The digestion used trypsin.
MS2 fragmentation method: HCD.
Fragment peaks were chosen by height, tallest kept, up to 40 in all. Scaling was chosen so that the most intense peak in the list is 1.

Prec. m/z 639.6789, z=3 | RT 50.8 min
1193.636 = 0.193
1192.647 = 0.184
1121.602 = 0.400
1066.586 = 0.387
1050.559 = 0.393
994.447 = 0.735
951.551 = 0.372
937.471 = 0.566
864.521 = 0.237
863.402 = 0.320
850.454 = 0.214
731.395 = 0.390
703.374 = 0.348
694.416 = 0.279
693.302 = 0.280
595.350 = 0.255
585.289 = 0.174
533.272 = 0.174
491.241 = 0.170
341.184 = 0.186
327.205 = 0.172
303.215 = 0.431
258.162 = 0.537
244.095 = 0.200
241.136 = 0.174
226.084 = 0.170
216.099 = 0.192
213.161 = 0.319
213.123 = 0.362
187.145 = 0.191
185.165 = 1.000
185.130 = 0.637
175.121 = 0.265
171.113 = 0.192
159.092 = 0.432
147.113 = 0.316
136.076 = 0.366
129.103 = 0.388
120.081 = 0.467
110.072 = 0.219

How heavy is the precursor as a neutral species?
Neutral mass: 1916.015 Da; formula: (m/z − 1.00728) × 3.

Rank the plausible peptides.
{"VINEPTAAALSFGIDDKR": "99%"}

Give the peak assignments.
120.08: F immonium; 171.11: int GI; 175.12: y1; 185.13: int AL; 185.17: a2; 213.16: b2; 216.10: int NE-CO; 226.08: int NE-H2O; 244.10: int NE; 303.22: y2; 327.21: b3; 341.18: int PTAA; 533.27: y4; 703.37: y6; 731.40: y14^2; 850.45: y7; 937.47: y8; 1050.56: y9; 1121.60: y10; 1192.65: y11

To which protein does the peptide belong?
Iron-sulfur cluster biogenesis chaperone, mitochondrial (SSQ1, Q05931), residues 208 to 225.

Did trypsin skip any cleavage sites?
Yes, 1; the enzyme did not cut after K17.